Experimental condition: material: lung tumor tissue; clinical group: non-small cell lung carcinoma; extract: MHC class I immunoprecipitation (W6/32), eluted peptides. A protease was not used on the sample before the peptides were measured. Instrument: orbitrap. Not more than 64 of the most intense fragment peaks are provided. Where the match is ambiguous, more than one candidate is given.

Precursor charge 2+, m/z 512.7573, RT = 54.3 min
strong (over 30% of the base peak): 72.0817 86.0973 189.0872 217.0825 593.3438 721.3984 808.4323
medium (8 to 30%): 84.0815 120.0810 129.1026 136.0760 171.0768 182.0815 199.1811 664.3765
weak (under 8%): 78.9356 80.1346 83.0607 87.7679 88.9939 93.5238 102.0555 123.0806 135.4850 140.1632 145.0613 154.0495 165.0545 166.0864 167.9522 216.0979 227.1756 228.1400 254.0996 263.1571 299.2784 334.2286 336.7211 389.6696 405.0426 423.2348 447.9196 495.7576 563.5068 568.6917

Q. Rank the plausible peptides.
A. SESGAGLTRF, 0.99

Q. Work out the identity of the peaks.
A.
ion	m/z
imm L/I	86.0973
imm E	102.0555
imm F	120.0810
int. SG	145.0613
y1	166.0864
a2	189.0872
int. SGA	216.0979
b2	217.0825
y3	423.2348
y5	593.3438
y6	664.3765
y7	721.3984
y8	808.4323